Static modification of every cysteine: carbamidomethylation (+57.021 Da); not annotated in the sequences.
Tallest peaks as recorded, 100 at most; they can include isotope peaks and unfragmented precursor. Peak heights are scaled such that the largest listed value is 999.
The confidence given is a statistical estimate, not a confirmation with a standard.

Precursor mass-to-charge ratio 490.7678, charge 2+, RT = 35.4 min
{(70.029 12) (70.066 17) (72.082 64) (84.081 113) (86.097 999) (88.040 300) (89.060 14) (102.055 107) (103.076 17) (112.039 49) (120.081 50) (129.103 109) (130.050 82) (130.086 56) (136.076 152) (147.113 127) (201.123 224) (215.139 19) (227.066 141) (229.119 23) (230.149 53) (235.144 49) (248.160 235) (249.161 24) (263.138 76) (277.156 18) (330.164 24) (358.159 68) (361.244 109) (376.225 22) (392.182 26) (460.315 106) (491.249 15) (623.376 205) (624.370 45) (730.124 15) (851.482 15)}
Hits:
* EELFITTK | 55%
Measured neutral mass: 979.521 Da
Annotated peaks:
y1	147.113
y2	248.160
y7	851.482
y1-H2O	129.103
y1-NH3	130.086
y2-H2O	230.149
a1	102.055
internal IT	215.139
imm(K-NH3)	84.081
imm(L/I)	86.097
imm(F)	120.081
y2 isotope	249.161

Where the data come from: Enzyme used for proteolysis: trypsin. Instrument = Q Exactive.